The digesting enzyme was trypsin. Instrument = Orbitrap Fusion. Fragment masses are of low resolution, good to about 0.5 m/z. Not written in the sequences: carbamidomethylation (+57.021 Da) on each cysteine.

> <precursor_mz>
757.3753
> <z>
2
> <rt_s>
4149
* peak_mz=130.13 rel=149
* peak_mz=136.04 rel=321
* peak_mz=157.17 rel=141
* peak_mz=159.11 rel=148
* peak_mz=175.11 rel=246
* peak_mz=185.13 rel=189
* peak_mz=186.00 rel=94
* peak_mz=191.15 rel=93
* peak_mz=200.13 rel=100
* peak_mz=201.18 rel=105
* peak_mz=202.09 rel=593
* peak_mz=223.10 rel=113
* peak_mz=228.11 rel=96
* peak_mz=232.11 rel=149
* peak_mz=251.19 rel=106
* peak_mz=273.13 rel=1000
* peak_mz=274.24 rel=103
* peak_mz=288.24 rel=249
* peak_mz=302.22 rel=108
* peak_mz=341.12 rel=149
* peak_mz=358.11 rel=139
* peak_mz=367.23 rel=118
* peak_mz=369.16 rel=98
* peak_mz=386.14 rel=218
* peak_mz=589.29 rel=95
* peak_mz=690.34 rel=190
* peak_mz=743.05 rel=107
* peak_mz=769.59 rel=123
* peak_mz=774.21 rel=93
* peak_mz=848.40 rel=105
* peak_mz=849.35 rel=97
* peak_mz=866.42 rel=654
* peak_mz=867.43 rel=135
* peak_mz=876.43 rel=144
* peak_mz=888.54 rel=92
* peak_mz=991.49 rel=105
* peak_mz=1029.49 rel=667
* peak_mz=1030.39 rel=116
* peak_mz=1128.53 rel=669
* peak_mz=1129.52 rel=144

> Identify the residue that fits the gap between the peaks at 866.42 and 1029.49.
Delta = 163.07; match: tyrosine (Y) (residue mass 163.06).

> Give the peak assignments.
[(175.11, "y1 +R"), (232.11, "y2 +G"), (866.42, "y7"), (1029.49, "y8 +Y"), (1128.53, "y9 +V"), (202.09, "b2 +SN"), (273.13, "b3 +A"), (386.14, "b4 +I"), (157.17, "y1-H2O"), (302.22, "y3-NH3"), (848.40, "y7-H2O"), (185.13, "b2-NH3"), (369.16, "b4-NH3"), (136.04, "Y immonium"), (159.11, "W immonium"), (867.43, "y7 isotope"), (1030.39, "y8 isotope"), (1129.52, "y9 isotope")]

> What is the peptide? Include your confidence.
SNAIVYPTWYSGR (prob. 0.99)

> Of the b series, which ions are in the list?
b2, b3 and b4.

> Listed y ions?
y1, y2, y7, y8 and y9.